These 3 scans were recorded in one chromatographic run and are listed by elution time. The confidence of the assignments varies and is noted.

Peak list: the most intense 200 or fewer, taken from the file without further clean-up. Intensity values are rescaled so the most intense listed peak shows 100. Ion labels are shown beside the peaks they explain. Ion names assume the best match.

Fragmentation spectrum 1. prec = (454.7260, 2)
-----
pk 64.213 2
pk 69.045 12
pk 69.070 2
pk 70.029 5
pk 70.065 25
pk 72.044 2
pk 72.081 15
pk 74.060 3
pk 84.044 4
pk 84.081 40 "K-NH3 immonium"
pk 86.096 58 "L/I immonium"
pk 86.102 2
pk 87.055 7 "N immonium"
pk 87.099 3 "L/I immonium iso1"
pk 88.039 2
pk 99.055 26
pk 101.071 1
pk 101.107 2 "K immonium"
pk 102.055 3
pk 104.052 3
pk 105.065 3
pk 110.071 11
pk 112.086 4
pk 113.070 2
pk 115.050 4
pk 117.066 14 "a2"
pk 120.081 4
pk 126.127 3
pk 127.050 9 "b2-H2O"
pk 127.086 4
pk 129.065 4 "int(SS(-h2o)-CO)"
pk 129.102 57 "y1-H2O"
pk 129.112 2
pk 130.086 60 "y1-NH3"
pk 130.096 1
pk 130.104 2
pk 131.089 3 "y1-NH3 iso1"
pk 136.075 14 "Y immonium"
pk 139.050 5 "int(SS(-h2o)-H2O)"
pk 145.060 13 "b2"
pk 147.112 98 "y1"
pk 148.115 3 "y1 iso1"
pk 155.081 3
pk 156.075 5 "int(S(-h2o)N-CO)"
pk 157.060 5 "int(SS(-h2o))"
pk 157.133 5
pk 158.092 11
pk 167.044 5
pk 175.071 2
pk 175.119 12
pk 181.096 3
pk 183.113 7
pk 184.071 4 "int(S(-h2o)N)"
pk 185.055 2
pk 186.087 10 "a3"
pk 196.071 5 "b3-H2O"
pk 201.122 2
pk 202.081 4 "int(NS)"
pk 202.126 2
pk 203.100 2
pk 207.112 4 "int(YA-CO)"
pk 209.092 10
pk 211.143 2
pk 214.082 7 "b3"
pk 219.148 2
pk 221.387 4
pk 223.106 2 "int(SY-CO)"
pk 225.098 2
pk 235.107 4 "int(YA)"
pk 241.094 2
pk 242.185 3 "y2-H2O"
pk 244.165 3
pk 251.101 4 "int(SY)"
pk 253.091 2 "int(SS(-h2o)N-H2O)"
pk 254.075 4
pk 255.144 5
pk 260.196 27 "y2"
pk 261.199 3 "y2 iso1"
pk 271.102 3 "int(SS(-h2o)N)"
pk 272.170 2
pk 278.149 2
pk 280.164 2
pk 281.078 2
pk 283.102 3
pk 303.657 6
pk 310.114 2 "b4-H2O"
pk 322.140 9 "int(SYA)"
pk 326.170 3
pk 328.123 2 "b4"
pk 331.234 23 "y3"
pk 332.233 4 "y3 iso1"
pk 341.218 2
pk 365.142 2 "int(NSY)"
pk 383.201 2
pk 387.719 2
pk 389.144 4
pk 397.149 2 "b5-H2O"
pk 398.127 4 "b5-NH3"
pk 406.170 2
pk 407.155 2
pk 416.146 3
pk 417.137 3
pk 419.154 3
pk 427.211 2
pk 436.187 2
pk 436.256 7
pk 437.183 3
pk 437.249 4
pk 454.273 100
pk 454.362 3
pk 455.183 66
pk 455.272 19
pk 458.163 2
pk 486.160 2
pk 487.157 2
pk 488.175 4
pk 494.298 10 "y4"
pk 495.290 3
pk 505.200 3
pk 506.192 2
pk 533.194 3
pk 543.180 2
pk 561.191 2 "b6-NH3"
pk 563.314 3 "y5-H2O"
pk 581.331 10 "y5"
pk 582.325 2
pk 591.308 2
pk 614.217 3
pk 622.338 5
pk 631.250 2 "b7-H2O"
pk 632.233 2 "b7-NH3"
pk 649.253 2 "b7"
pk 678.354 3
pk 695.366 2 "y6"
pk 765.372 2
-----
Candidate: GSS(-h2o)NSYAIK
How sure: 0.65
Lower-ranked matches: GS(-h2o)SNSYAIK (confidence 0.25)
Localization is not certain.
Observed mass: 907.437 Da

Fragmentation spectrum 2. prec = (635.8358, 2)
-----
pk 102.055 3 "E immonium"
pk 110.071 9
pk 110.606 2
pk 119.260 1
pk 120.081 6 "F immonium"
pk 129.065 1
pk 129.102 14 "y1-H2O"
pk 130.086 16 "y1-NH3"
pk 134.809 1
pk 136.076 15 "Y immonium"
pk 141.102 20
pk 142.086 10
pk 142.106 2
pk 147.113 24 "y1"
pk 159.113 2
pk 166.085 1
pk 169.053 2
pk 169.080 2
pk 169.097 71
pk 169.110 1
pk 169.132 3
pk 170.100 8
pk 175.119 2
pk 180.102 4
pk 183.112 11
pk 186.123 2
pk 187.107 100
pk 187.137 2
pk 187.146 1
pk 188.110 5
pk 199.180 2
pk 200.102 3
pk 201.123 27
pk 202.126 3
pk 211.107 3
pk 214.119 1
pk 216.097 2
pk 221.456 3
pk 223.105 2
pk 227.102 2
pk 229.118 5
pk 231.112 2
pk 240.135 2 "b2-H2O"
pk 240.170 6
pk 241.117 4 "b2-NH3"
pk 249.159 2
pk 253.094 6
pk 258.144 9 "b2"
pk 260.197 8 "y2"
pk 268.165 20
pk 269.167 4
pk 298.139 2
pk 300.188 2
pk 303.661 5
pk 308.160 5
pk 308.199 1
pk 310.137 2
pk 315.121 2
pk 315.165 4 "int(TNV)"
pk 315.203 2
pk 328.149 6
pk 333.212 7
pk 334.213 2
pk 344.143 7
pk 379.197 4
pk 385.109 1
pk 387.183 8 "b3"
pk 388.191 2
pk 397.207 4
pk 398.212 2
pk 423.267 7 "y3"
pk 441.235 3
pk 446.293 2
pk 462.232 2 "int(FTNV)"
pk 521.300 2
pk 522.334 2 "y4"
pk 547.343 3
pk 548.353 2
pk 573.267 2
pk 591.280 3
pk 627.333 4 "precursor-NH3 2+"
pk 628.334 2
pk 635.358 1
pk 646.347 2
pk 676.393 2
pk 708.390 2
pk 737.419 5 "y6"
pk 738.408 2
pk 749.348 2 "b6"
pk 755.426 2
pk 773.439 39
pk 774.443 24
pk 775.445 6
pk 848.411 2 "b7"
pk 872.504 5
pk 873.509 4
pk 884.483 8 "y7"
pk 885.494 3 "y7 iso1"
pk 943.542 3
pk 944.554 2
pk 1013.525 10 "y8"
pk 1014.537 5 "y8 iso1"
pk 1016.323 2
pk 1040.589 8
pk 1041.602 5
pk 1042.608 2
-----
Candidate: AK(cm)EFTNVYIK
How sure: 0.75
Observed mass: 1269.657 Da

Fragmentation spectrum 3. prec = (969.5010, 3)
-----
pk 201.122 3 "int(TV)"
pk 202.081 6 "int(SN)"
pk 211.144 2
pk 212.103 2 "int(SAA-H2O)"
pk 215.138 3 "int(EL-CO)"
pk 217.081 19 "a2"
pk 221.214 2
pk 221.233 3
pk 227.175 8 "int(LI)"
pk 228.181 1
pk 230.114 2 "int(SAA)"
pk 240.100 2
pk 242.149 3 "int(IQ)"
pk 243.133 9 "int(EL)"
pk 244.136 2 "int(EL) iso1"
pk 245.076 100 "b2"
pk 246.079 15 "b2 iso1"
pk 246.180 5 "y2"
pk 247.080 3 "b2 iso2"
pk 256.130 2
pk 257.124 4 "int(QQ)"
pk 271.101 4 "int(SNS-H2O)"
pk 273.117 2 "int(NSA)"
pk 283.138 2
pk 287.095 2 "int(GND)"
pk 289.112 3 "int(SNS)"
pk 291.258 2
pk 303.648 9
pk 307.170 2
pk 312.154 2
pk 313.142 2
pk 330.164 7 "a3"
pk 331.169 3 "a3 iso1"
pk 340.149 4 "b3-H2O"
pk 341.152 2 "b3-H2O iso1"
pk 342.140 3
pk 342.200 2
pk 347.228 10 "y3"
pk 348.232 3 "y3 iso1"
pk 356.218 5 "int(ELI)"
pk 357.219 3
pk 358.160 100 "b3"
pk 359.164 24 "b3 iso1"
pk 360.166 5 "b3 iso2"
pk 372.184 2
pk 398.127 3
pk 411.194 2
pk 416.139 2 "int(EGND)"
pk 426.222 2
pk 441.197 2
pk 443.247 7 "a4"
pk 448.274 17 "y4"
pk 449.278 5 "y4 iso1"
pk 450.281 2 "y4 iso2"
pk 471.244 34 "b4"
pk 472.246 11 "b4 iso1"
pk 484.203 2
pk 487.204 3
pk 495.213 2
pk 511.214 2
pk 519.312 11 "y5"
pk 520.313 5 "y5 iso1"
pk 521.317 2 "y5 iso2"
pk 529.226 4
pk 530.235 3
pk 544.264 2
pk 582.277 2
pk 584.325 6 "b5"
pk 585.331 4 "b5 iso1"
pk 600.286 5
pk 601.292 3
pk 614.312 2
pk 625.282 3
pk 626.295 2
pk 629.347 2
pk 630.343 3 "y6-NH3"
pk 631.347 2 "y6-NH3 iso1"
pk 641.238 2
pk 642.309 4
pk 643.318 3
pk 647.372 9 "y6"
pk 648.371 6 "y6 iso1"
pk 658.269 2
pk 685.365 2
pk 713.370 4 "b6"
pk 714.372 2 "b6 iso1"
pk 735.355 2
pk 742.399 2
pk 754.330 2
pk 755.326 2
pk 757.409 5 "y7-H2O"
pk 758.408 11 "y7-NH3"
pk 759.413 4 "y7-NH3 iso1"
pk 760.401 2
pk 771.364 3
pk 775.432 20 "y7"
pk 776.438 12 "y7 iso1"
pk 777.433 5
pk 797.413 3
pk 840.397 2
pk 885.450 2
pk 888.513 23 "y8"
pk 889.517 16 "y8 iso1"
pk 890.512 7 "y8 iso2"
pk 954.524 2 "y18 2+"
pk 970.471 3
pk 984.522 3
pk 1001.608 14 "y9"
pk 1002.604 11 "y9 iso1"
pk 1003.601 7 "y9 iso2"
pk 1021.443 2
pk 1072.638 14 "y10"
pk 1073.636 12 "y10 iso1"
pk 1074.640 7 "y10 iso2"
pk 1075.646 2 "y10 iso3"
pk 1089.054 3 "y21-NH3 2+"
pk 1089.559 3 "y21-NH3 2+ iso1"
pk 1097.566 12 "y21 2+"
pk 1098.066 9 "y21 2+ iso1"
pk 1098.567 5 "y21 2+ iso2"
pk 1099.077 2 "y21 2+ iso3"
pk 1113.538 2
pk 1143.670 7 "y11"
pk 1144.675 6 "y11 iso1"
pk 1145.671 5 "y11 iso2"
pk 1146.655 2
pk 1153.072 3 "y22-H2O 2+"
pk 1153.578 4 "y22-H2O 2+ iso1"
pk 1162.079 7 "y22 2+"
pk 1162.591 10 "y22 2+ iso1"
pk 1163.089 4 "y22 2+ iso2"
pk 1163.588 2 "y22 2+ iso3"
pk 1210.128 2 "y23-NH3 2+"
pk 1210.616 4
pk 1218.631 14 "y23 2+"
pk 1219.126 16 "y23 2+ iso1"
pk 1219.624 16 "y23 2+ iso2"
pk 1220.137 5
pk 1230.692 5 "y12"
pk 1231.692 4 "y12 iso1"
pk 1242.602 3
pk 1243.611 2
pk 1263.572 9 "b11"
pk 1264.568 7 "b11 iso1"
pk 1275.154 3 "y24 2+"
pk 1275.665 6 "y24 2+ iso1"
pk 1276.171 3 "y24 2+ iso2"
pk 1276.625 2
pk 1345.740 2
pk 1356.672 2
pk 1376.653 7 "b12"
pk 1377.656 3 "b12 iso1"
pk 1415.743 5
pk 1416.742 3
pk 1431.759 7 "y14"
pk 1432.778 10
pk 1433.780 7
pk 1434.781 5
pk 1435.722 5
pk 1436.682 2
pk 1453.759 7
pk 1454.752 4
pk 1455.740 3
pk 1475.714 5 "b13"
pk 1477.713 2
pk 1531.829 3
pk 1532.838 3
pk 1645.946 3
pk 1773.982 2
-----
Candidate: DELILEGNDIELVSNSAALIQQATTVK with a sodium ion in place of a proton (+21.982 Da) (unlocalised)
How sure: 0.90
Observed mass: 2905.481 Da

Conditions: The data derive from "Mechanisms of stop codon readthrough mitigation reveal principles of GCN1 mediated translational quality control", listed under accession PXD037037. Species in the dataset: Caenorhabditis elegans and Homo sapiens. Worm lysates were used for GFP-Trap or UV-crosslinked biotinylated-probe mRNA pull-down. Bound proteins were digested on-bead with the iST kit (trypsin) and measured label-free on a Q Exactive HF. Proteins were digested with trypsin. The spectra come from Q Exactive HF, and fragmentation was by HCD.